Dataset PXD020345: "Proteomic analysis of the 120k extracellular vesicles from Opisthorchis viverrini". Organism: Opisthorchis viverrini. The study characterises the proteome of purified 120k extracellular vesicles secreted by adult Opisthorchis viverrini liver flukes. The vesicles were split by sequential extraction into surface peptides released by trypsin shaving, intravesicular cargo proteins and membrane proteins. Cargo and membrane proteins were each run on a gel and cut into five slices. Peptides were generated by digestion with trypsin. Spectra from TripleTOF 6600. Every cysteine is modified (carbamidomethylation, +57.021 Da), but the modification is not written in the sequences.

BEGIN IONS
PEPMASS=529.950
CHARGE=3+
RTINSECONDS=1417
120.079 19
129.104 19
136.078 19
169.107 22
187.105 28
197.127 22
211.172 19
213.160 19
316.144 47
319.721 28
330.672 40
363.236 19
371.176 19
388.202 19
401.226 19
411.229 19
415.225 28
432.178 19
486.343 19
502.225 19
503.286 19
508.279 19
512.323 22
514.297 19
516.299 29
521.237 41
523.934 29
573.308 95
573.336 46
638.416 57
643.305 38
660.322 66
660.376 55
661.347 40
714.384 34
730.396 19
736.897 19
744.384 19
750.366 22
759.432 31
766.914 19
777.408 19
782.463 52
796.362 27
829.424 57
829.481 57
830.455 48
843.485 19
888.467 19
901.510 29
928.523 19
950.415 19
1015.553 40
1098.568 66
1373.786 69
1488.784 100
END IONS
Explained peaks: y4 at 516.299 | y5 +G at 573.308 | y6 +S at 660.322 | y6^2 at 330.672 | y7 +V at 759.432 | y8 +E at 888.467 | y10 +PL at 1098.568 | y12 +FK at 1373.786 | y13 +D at 1488.784 | b7 at 829.424 | b7^2 at 415.225 | b8 +V at 928.523 | b9 +S at 1015.553 | b9^2 at 508.279 | y6-NH3 at 643.305 | a2 at 187.105 | precursor-H2O^3 at 523.934 | imm. F at 120.079
Candidates, best first: {"VDFKPLEVSGQVNR": "very high"}
Modifications: none; Chemical formula: C70H114N20O22; Order not fixed by the main ion series: F3-K4, P5-L6, Q11-R14